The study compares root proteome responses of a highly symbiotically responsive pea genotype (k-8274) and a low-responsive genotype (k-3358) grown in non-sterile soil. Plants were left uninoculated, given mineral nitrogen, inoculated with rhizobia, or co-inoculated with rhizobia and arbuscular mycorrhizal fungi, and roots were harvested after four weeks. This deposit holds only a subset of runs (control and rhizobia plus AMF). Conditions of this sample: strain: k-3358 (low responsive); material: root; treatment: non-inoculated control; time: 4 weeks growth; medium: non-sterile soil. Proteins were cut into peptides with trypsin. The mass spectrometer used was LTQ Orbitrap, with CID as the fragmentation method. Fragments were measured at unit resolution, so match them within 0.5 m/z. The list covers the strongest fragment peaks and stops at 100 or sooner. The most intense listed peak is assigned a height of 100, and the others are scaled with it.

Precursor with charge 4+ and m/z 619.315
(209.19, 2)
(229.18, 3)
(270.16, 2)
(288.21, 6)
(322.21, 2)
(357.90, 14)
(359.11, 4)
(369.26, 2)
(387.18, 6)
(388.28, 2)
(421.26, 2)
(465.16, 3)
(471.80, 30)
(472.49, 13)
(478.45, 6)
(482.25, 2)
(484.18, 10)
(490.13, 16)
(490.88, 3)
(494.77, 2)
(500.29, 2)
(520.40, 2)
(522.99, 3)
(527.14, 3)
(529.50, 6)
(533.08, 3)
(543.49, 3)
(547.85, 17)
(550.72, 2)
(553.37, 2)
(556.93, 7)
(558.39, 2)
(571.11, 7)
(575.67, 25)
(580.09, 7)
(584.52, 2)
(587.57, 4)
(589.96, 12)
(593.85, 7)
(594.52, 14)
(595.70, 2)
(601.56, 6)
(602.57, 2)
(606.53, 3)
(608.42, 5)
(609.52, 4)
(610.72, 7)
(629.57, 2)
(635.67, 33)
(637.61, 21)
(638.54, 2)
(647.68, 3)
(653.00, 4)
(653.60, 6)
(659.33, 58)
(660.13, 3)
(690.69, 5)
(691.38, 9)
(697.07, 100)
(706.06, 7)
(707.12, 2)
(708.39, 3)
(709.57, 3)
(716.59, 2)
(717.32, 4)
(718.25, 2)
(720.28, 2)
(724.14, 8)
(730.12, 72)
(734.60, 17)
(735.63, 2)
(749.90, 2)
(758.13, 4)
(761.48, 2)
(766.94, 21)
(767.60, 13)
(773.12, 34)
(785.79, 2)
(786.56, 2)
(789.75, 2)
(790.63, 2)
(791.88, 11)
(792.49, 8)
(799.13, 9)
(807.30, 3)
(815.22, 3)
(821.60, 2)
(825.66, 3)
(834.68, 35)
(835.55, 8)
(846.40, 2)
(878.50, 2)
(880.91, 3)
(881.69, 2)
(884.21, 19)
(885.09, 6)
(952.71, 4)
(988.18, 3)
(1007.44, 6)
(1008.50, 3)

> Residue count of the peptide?
Its length is 24 residues.

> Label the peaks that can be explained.
ion	m/z
y(6)	558.39
y(7)²⁺	357.90
y(9)²⁺	471.80
y(12)²⁺	637.61
y(14)²⁺	734.60
y(14)³⁺	490.13
y(15)²⁺	799.13
y(16)²⁺	834.68
y(17)²⁺	884.21
y(17)³⁺	589.96
y(19)³⁺	659.33
y(21)³⁺	730.12
y(22)³⁺	773.12
y(23)³⁺	791.88
b(3)	288.21
b(4)	387.18
b(5)	500.29
b(7)	708.39
b(8)	807.30
b(9)	878.50
b(10)	1007.44
b(15)²⁺	766.94
y(18)³⁺ or b(13)-H2O²⁺	635.67
y(20)³⁺ or y(13)-H2O²⁺	697.07
b(10)+i	1008.50

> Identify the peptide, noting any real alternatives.
TGEVIAHVAEGHSEDIDRAVAAAR (confidence 0.99)